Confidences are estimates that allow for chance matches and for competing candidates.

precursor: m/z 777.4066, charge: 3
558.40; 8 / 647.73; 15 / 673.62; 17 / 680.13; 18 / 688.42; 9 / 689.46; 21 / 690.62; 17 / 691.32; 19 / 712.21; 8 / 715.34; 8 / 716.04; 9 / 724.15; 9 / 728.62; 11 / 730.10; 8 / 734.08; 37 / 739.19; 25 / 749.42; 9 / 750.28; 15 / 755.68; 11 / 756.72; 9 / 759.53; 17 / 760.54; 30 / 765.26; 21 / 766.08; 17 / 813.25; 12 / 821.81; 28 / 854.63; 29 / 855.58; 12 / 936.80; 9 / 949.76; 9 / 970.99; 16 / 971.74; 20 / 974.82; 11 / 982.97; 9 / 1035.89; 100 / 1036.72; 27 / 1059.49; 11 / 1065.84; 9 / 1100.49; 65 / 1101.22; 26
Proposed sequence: ELRDQLVPFMEGLLNK(cam)EEI - long shot, 35% / ELRDQLVPFMEGLLNKE(cam)EI - long shot, 20% / ELRDQLVPFMEGLLNKEE(cam)I - long shot, 10% / other - long shot, 35%
The site of the modification is ambiguous.
Explained peaks for the first candidate:
* 558.40 = y4-NH3
* 680.13 = b11 2+
* 689.46 = y5
* 734.08 = b18 3+
* 739.19 = y12 2+
* 765.26 = b13 2+
* 821.81 = b14 2+
* 854.63 = b7
* 855.58 = b7 isotope
* 1035.89 = b17 2+
* 1100.49 = b18 2+
* 1101.22 = y18 2+

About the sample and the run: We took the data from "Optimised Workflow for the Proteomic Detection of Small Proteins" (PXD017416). The biological material was derived from Bacillus subtilis subsp. subtilis str. 168. Experimental condition: strain: 168 trp+; material: cells (intracellular proteins); extract: Lys-C digest; method: LTQ Orbitrap Elite, CID. How were the ions fragmented? By CID. Low-resolution MS/MS; allow 0.5 m/z on fragment masses.